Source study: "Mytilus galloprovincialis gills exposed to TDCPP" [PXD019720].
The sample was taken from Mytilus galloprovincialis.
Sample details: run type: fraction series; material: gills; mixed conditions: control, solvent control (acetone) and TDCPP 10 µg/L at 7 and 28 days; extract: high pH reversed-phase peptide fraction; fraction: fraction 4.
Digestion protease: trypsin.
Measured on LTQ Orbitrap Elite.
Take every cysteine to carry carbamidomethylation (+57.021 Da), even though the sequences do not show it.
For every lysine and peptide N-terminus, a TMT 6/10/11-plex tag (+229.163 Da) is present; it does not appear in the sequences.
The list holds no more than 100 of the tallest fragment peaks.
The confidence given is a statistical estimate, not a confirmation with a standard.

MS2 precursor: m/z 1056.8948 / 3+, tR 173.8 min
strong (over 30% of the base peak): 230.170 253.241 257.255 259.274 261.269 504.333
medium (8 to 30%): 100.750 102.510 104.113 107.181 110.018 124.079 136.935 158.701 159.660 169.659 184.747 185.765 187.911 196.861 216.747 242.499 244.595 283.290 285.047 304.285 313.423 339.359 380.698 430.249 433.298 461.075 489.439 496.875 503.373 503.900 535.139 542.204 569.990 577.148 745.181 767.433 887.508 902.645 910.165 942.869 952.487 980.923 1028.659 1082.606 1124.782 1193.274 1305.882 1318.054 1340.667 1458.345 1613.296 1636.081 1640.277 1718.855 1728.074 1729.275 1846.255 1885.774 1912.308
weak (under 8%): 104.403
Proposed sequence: EAIAQEKTEQELMSGIEGFDAGK
ID confidence: 0.60
Annotated peaks: 230.17 is tag ion | 430.25 is b2 | 433.30 is y2 | 504.33 is y3 | 952.49 is y7 | 1340.67 is y11